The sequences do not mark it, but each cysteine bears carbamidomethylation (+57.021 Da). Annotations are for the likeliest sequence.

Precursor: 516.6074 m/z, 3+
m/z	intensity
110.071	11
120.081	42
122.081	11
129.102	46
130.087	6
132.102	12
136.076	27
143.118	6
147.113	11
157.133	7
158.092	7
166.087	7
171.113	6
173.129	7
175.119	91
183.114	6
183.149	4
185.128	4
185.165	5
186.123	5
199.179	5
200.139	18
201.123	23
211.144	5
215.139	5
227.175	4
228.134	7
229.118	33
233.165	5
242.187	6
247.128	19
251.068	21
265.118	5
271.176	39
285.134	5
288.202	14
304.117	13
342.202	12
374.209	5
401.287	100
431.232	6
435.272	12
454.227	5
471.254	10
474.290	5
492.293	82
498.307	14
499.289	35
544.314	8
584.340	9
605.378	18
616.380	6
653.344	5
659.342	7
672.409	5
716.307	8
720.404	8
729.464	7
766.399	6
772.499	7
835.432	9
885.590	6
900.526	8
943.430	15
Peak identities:
175.12  y1
288.20  y2
435.27  y3
492.29  y4
605.38  y5
720.40  y6
835.43  y7
228.13  b2
471.25  b4
584.34  b5
943.43  b8
158.09  y1-NH3
271.18  y2-NH3
454.23  b4-NH3
200.14  a2
120.08  immonium F
Putative peptide: NLKDIEDDLGFLR
ID confidence: 0.99
Molecular formula: C68H110N18O23 | Calculated monoisotopic mass: 1546.7991 Da | Residues the ladder does not order: N1-L2, K3-D4

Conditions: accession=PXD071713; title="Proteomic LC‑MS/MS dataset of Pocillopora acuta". Species sampled: Pocillopora acuta. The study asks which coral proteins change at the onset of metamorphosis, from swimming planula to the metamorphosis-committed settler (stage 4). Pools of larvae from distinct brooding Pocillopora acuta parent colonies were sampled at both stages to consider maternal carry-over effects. Sample conditions: material: whole larvae (pool of 10); time: planula larva. Cleavage enzyme: trypsin. Acquisition: HCD on Q Exactive HF.